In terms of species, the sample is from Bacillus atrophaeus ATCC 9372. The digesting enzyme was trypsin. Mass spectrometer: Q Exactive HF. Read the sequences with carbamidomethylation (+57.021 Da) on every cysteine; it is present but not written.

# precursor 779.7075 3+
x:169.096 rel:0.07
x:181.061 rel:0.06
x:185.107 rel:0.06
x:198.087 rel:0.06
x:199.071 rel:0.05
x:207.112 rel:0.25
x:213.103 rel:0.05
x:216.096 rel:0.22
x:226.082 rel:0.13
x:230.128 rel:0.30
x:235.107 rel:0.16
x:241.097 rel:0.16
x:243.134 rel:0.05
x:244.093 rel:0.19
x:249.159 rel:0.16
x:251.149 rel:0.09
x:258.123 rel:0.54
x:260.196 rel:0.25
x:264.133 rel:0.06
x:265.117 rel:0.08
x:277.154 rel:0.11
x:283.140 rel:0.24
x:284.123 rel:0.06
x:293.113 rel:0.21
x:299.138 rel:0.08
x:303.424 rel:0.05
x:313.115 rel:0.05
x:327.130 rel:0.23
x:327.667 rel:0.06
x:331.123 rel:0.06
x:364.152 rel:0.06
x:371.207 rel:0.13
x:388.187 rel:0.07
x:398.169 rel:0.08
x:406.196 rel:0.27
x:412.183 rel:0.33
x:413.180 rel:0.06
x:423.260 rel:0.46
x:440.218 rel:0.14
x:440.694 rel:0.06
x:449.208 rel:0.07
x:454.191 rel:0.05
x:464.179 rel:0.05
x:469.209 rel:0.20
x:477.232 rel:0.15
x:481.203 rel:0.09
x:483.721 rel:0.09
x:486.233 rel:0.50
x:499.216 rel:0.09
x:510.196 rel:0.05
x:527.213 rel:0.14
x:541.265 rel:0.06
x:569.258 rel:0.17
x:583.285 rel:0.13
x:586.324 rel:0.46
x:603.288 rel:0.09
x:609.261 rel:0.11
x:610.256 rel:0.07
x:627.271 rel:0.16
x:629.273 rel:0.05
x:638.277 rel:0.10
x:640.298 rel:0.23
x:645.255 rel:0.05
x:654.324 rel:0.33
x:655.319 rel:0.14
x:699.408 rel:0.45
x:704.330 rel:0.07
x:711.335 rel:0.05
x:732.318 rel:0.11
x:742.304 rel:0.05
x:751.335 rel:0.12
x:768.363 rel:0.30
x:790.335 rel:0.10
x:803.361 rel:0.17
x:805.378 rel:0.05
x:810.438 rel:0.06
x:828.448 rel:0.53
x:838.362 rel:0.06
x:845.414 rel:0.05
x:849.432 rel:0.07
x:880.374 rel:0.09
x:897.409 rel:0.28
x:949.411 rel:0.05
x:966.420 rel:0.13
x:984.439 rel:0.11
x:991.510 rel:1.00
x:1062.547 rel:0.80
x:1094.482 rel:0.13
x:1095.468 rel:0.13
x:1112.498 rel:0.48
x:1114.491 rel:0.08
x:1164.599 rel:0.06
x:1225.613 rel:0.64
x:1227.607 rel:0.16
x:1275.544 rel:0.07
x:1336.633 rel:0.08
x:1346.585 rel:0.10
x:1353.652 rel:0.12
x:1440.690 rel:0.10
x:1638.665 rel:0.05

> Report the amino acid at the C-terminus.
Lysine [K].

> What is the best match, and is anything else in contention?
WALDPANESQYAYELYYIK
Probability correct: 99%

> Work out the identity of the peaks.
169.10  internal-PA
198.09  internal-SQ-18
207.11  internal-YA-28
216.10  internal-SQ
226.08  internal-NE-18
230.13  a2
235.11  internal-YA
243.13  internal-EL
244.09  internal-NE
249.16  internal-LY-28
258.12  b2
260.20  y2
265.12  internal-YE-28
277.15  internal-LY
283.14  internal-PAN
284.12  internal-DPA
293.11  internal-YE
299.14  internal-YY-28
313.12  internal-NES-18
327.13  internal-YY
331.12  internal-NES
364.15  internal-AYE
371.21  b3
388.19  internal-YEL-18
398.17  internal-YAY
406.20  internal-YEL
412.18  internal-PANE
423.26  y3
440.22  internal-LYY
477.23  internal-AYEL
486.23  b4
499.22  internal-PANES
527.21  internal-YAYE
569.26  internal-YELY
583.29  b5
586.32  y4
627.27  internal-PANESQ
654.32  b6
699.41  y5
751.34  b7-17
768.36  b7
810.44  y6-18
828.45  y6
880.37  b8-17
897.41  b8
966.42  b9-18
984.44  b9
991.51  y7
1062.55  y8
1094.48  b10-18
1095.47  b10-17
1112.50  b10
1225.61  y9
1336.63  y10-17
1346.59  b12
1440.69  y11

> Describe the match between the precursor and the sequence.
Compared with the calculated m/z (779.7073), the error amounts to +0.2 ppm.

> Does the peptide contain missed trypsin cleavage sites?
None.